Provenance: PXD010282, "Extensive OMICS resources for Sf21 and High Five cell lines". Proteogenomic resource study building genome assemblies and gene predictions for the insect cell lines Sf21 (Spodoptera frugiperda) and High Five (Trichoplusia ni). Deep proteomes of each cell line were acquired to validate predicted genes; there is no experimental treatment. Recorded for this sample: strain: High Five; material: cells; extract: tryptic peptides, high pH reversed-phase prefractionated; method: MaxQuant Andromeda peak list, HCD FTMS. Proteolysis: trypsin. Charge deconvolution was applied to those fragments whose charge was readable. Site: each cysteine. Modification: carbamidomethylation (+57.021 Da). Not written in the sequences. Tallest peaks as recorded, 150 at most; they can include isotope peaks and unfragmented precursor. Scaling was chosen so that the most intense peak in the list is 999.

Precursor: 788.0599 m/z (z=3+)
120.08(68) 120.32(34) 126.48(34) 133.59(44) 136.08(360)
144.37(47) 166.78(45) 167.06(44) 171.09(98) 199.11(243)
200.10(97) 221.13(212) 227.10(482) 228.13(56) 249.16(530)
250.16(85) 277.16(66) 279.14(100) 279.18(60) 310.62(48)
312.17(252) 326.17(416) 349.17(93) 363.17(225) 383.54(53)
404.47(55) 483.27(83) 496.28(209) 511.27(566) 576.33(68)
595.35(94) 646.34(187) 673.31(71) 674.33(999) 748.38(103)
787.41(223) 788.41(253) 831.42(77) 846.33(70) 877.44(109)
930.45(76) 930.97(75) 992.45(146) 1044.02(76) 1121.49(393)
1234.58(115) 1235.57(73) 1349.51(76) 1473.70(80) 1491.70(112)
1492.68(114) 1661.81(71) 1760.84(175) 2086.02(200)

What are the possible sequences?
1) YIPEVVAVEQIEDEGDKVSDK 99%

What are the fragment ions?
mz,ion
349.17,y3
576.33,y5
748.38,y7
877.44,y8
992.45,y9
1121.49,y10
1234.58,y11
1491.70,y13
1661.81,y15
1760.84,y16
930.45,y17(2+)
2086.02,y19
277.16,b2
674.33,y6-17
673.31,y12-17(2+)
1473.70,y13-18
249.16,a2
199.11,internal-PE-28
227.10,internal-PE
326.17,internal-PEV
496.28,internal-PEVVA
595.35,internal-PEVVAV
136.08,immonium Y
250.16,a2 isotope